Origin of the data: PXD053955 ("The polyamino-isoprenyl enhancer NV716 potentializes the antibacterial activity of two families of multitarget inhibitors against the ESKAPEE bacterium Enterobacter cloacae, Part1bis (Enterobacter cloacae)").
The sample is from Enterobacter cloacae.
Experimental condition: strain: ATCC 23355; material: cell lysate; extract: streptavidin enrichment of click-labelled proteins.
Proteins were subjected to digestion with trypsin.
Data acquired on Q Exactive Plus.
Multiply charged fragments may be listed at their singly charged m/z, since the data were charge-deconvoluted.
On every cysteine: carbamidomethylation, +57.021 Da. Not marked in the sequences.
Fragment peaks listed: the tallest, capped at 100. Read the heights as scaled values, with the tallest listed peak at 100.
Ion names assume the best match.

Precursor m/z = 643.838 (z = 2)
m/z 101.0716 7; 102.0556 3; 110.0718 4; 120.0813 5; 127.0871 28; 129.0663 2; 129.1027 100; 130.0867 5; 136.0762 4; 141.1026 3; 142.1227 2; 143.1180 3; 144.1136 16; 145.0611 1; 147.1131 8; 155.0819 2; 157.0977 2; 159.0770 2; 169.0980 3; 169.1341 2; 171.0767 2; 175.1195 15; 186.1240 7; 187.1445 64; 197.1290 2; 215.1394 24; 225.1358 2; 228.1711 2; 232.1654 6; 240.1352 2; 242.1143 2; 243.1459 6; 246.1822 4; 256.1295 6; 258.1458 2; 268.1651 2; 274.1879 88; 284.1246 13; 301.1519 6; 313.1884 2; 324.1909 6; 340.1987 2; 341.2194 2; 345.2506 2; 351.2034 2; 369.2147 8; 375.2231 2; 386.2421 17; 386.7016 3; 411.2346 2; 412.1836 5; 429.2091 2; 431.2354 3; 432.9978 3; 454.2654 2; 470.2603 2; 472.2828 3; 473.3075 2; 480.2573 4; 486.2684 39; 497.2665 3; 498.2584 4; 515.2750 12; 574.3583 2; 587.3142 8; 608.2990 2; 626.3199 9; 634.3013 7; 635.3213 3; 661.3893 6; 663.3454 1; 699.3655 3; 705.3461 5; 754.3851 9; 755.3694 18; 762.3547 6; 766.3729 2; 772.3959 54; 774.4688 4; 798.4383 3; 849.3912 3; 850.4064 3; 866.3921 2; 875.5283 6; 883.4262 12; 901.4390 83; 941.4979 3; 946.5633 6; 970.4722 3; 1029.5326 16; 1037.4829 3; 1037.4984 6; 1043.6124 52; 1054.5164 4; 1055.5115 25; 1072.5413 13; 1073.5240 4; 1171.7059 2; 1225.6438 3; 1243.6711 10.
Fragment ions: 175.12 is y1, 274.19 is y2, 486.27 is y4, 587.31 is y5, 772.40 is y7, 386.70 is y7(2+), 901.44 is y8, 1072.54 is y9, 215.14 is b2, 386.24 is b3, 754.39 is y7-H2O, 755.37 is y7-NH3, 883.43 is y8-H2O, 1055.51 is y9-NH3, 197.13 is b2-H2O, 369.21 is b3-NH3, 498.26 is b4-NH3, 626.32 is b5-NH3, 187.14 is a2, 635.32 is prec-NH3(2+), 159.08 is int(GT), 256.13 is int(GTP), 301.15 is int(K(carb)E), 429.21 is int(K(carb)EQ), 101.07 is imm(Q), 102.06 is imm(E)
Candidates, best first:
1. TLK(carb)EQGTPDVR	0.90
Mods: carbamylation on K3
Monoisotopic mass: 1285.6626 Da
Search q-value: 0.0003
Residues the ladder does not order: T1-L2, Q5-G6, P8-D9